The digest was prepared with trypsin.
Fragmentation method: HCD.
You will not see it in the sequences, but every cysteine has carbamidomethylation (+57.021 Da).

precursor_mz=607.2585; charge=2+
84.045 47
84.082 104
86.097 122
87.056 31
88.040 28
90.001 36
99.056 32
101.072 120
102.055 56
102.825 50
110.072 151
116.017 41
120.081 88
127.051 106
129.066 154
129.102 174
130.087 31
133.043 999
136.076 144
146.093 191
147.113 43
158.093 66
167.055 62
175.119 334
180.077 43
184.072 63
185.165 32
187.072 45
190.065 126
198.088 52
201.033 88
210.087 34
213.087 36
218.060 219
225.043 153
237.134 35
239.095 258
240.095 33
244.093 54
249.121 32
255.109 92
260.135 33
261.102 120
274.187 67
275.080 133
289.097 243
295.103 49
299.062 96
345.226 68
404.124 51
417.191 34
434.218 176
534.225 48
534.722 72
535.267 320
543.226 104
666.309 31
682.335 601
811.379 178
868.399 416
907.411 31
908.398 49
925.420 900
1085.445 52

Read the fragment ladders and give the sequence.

The neutral mass is 1212.502 Da for the 2+ precursor at m/z 607.2585.

The y ladder begins at 19.018 (water plus a proton) and is read from the C-terminus:
y1 175.119: +156.101 = R
y2 274.187: +99.068 = V
y3 434.218: +160.031 = C(+57.02)
y4 535.267: +101.049 = T
y5 682.335: +147.068 = F
y6 811.379: +129.044 = E
y7 868.399: +57.020 = G
y8 925.420: +57.021 = G
y9 1085.445: +160.025 = C(+57.02)
The gap from the last y ion to the whole peptide (MH+) is 128.06, which corresponds to a gap that fits Q, or A + G (order open)

Reading from the N-terminal end, the b series starts at a proton (1.007):
b 129.066: +128.059 = a gap that fits Q, or A + G (order open)
b 289.097: +160.031 = C(+57.02)

Putting the steps together: <128.059>CGGEFTCVR. This is not a full sequence.

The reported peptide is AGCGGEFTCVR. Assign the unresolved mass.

The gap of 128.059 is AG, calculated 128.059.
Peptide mass: 1212.502 Da (calculated).

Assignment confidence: 99%
Matched peaks: 133.043 immonium C(cam), 925.420 y8, 682.335 y5, 868.399 y7, 175.119 y1, 535.267 y4, 289.097 b3, 218.060 int(GC), 811.379 y6, 434.218 y3, 129.066 b2, 275.080 int(GCG), 190.065 int(GC-28), 261.102 a3, 101.072 a2, 543.226 y9^2, 120.081 immonium F, 274.187 y2, 158.093 y1-17, 102.055 immonium E, 244.093 int(GGE), 1085.445 y9, 404.124 int(CGGE), 908.398 y8-17, 534.225 y9-18^2, 84.045 immonium E-18, 187.072 int(GE), 417.191 y3-17, 249.121 int(FT), 907.411 y8-18